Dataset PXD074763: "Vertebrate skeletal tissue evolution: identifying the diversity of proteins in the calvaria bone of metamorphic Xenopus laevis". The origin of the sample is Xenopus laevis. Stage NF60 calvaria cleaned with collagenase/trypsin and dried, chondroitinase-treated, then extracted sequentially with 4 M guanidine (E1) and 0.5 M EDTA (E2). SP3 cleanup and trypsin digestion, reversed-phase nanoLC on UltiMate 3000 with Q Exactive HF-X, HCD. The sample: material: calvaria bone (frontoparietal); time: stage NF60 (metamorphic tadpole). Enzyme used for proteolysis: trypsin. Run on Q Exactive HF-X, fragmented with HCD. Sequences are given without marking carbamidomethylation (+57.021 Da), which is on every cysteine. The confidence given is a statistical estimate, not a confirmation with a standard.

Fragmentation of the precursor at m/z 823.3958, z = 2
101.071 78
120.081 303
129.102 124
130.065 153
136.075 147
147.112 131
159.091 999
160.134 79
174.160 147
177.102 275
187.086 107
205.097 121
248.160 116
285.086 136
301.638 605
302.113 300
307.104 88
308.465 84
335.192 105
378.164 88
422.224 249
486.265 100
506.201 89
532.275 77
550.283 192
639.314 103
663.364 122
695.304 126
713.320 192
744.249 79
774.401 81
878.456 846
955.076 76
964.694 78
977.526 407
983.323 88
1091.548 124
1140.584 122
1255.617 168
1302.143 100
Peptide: GFWDYVSQLQSSTK
Probability: 0.99
PTMs: none
Elemental formula: C75H108N18O24
Calculated mass: 1644.7784 Da
Matched intensity: 69%
Bond coverage: 11 of 13
Order taken from the database: G1-F2, S7-Q8
Ions assigned:
ion	m/z
y(1) +K	147.112
y(2) +T	248.160
y(3) +S	335.192
y(4) +S	422.224
y(5) +Q	550.283
y(6) +L	663.364
y(8) +SQ	878.456
y(9) +V	977.526
y(10) +Y	1140.584
y(11) +D	1255.617
b(2) +GF	205.097
b(4) +WD	506.201
y(1)-H2O	129.102
y(5)-H2O	532.275
y(7)-NH3	774.401
b(2)-H2O	187.086
a(2)	177.102
int. WD	302.113
int. DYV	378.164
Q immonium	101.071
F immonium	120.081
Y immonium	136.075
W immonium	159.091